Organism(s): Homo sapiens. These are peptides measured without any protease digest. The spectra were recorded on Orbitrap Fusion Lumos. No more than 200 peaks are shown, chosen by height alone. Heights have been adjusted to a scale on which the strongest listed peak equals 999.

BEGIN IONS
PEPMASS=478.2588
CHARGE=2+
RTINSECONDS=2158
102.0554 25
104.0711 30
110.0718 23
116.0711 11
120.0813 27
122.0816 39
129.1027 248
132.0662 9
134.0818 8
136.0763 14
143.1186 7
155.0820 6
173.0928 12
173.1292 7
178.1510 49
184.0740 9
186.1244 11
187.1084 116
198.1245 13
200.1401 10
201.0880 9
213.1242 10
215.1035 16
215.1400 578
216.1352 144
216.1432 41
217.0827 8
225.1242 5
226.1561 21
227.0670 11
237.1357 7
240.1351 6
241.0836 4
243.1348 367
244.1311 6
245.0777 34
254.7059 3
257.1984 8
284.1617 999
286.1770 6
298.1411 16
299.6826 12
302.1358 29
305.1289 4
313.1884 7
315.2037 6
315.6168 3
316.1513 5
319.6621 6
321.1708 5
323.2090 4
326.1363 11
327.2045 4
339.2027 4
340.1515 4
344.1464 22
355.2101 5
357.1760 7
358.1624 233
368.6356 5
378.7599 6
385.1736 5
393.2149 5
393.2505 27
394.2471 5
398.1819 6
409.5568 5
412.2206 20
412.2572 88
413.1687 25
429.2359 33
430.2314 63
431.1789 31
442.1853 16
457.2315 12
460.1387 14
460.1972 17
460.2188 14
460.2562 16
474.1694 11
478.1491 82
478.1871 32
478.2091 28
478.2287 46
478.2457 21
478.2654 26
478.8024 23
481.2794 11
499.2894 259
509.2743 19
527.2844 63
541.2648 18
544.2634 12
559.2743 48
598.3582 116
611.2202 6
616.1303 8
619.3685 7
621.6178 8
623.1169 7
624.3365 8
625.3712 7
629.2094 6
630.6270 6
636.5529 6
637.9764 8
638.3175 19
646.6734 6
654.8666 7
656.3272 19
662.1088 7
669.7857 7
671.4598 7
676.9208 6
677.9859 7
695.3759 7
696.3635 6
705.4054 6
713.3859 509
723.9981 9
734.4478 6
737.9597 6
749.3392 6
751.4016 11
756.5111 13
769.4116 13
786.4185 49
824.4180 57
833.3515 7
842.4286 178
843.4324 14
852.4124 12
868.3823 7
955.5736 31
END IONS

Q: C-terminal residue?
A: A, that is, alanine.

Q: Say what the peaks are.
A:
* 187.11 = y2
* 284.16 = y3
* 412.26 = y4
* 499.29 = y5
* 598.36 = y6
* 299.68 = y6(2+)
* 713.39 = y7
* 842.43 = y8
* 243.13 = b2
* 358.16 = b3
* 457.23 = b4
* 544.26 = b5
* 769.41 = b7
* 394.25 = y4-18
* 481.28 = y5-18
* 695.38 = y7-18
* 696.36 = y7-17
* 824.42 = y8-18
* 225.12 = b2-18
* 340.15 = b3-18
* 751.40 = b7-18
* 215.14 = a2
* 429.24 = a4
* 198.12 = int SK-18
* 215.10 = int DV
* 216.14 = int SK
* 217.08 = int ED-28
* 226.16 = int KP
* 227.07 = int ED-18
* 245.08 = int ED
* 302.14 = int DVS
* 313.19 = int SKP
* 315.20 = int VSK
* 323.21 = int KPP
* 326.14 = int EDV-18
* 344.15 = int EDV
* 430.23 = int DVSK
* 431.18 = int EDVS
* 102.06 = immonium E
* 216.14 = a2 isotope
* 843.43 = y8 isotope

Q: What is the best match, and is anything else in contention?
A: LEDVSKPPA
Chance of being right: 99%

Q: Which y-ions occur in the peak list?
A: y2, y3, y4, y5, y6, y7 and y8.

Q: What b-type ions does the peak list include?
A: b2, b3, b4, b5 and b7.